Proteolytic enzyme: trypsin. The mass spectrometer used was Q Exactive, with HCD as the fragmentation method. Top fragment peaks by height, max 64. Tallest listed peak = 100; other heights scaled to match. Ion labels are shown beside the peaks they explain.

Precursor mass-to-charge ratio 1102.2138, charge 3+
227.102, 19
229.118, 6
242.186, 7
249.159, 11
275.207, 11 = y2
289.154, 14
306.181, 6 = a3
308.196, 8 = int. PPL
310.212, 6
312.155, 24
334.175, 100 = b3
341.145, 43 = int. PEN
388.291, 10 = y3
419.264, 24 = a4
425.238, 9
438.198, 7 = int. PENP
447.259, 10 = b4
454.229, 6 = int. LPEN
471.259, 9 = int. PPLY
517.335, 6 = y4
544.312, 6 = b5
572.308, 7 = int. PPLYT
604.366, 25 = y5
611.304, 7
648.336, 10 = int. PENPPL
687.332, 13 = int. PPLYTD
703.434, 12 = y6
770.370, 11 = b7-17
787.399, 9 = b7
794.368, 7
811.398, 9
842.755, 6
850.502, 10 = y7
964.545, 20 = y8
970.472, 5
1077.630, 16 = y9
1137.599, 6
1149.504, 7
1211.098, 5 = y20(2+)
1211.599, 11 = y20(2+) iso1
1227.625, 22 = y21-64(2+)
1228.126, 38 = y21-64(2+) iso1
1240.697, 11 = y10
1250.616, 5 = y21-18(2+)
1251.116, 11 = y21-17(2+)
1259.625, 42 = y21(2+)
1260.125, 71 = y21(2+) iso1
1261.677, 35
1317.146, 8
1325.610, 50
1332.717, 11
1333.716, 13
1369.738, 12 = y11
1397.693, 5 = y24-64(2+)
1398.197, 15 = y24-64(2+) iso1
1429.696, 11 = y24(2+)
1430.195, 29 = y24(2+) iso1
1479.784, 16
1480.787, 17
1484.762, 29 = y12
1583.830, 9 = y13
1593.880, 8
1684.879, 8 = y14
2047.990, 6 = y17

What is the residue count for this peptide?
The peptide is 28 residues long.

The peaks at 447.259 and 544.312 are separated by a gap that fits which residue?
The distance between the peaks is 97.053, which fits the residue mass of proline (P), 97.053.

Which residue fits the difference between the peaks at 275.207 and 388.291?
The residue matching the gap of 113.084 is leucine or isoleucine (L/I), residue mass 113.084.

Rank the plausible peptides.
- IGYLPENPPLYTDM(ox)TVDEYLNFVSELKK, almost certain, 99%

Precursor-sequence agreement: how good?
Error -2.0 ppm vs. calculated m/z 1102.2160.

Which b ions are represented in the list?
b3, b4, b5 and b7.

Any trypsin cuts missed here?
Missed cleavages: 1; C-terminal to K27.

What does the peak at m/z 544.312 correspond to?
For m/z 544.312, the assignment is b5: the first 5 residues (IGYLP), charge 1+.